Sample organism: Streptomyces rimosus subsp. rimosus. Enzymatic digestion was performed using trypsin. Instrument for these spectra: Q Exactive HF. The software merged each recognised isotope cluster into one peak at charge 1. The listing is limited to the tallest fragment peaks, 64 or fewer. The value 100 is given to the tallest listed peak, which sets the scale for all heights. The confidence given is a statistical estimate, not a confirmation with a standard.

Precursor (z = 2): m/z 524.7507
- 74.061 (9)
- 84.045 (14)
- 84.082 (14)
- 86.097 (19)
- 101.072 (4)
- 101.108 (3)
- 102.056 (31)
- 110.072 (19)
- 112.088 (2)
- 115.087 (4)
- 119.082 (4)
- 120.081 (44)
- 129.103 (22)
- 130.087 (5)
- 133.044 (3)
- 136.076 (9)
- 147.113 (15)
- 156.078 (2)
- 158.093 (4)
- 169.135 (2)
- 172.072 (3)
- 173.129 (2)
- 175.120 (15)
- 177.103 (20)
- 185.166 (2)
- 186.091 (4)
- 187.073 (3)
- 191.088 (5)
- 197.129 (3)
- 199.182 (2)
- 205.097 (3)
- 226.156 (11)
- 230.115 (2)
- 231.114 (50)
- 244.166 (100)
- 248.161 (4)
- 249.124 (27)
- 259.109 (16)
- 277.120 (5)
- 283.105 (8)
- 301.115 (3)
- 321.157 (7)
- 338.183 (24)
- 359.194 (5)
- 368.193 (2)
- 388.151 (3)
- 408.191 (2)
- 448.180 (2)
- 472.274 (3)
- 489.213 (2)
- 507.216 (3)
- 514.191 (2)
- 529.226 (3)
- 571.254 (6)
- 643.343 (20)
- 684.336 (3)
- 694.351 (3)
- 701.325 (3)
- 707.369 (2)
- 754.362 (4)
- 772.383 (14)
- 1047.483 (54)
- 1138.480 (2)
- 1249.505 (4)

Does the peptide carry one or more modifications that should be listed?
None to report.

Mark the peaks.
y(1) (147.113), y(2) (244.166), y(3) (359.194), y(4) (472.274), y(6) (643.343), y(7) (772.383), b(2) (277.120), y(1)-H2O (129.103), y(1)-NH3 (130.087), y(2)-H2O (226.156), b(2)-H2O (259.109), b(3)-H2O (388.151), a(1) (102.056), a(2) (249.124), int. GN (172.072), int. EG (187.073), int. EGN-H2O (283.105), int. EGN (301.115), imm. E-H2O (84.045), imm. K-NH3 (84.082), imm. L/I (86.097), imm. K (101.108), imm. F (120.081)

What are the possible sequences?
EFEGNLDPK [99%]

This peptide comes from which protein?
Multifunctional 2-oxoglutarate metabolism enzyme (kgd, A0ABY3YYC2), residues 623 to 631.